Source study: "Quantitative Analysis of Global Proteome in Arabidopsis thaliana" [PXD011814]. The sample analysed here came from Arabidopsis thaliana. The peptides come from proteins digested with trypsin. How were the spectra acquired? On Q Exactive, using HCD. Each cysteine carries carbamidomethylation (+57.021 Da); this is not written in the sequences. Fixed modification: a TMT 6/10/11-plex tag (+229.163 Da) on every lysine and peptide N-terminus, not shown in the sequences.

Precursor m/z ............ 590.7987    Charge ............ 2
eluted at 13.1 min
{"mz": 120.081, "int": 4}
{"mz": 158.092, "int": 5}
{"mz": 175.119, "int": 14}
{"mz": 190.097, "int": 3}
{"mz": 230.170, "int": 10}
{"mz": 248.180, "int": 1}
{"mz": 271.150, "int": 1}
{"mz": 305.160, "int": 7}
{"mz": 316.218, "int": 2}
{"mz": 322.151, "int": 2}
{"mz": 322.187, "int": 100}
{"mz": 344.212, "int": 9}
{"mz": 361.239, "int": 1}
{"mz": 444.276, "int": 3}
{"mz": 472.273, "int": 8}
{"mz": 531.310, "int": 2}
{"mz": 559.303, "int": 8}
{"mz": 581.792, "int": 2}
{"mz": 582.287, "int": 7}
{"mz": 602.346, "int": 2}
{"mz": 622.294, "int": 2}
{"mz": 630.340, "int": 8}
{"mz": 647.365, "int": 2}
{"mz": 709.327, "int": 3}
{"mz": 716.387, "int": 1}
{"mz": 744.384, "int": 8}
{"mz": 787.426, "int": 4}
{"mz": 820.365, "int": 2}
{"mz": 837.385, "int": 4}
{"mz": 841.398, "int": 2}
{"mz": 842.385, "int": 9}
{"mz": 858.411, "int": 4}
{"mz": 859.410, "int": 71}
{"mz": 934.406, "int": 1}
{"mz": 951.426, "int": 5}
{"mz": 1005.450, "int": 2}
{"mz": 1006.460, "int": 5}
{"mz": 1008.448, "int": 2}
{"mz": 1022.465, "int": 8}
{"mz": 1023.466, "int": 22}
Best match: NQSANDFR
ID confidence: 0.99
Other contenders: -
Mods: only the fixed ones
Chemical formula: C46[13C]4H78N15[15N]O17
Monoisotopic mass: 1179.5835 Da
Mass error: -0.6 ppm
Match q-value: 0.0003
Observed mass: 1179.583 Da
Stretches of unproven order: none
Interpreted peaks: {"175.12": "y1 +R", "322.19": "y2 +F", "622.29": "y5 +AND", "709.33": "y6 +S", "837.39": "y7 +Q", "344.21": "b1 +N", "472.27": "b2 +Q", "559.30": "b3 +S", "630.34": "b4 +A", "744.38": "b5 +N", "859.41": "b6 +D", "158.09": "y1-NH3", "305.16": "y2-NH3", "820.37": "y7-NH3", "841.40": "b6-H2O", "842.39": "b6-NH3", "316.22": "a1", "444.28": "a2", "531.31": "a3", "602.35": "a4", "716.39": "a5", "581.79": "precursor-H2O²⁺", "582.29": "precursor-NH3²⁺", "120.08": "immonium F", "230.17": "cleaved tag"}